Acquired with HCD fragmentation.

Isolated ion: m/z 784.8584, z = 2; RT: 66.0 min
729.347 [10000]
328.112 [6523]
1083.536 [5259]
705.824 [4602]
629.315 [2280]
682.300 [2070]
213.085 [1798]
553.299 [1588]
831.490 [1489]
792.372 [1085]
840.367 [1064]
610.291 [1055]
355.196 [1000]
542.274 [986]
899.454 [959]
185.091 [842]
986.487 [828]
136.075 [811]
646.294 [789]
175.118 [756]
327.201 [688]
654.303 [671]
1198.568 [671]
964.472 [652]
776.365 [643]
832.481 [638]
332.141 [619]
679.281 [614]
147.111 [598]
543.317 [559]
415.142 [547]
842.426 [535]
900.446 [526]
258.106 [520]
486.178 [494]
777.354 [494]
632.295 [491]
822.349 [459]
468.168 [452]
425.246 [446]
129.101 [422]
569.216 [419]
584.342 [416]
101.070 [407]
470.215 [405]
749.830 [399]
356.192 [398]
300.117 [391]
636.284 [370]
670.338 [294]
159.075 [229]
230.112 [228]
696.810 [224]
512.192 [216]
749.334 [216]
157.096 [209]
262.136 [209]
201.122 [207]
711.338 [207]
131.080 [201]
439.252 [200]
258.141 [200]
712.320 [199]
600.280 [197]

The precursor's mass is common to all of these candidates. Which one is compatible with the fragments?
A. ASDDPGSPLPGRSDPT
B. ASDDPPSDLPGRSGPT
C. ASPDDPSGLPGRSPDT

C (ASPDDPSGLPGRSPDT).

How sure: near certain
Explained peaks: 332.141 is y3+ +PDT, 632.295 is y6+ +GRS, 729.347 is y7+ +P, 842.426 is y8+ +L, 899.454 is y9+ +G, 986.487 is y10+ +S, 1083.536 is y11+ +P, 542.274 is y11++, 1198.568 is y12+ +D, 705.824 is y14++ +PD, 749.334 is y15++ +S, 159.075 is b2+ +AS, 486.178 is b5+ +PDD, 840.367 is b9+, 711.338 is y7-H2O+, 712.320 is y7-NH3+, 696.810 is y14-H2O++, 468.168 is b5-H2O+, 822.349 is b9-H2O+, 610.291 is b13-H2O++, 131.080 is a2+, 157.096 is internal SP-CO, 185.091 is internal SP, 213.085 is internal PD, 258.141 is internal SGL, 300.117 is internal SPD, 328.112 is internal PDD, 355.196 is internal PSGL, 415.142 is internal SPDD, 512.192 is internal PDDPS, 569.216 is internal PDDPSG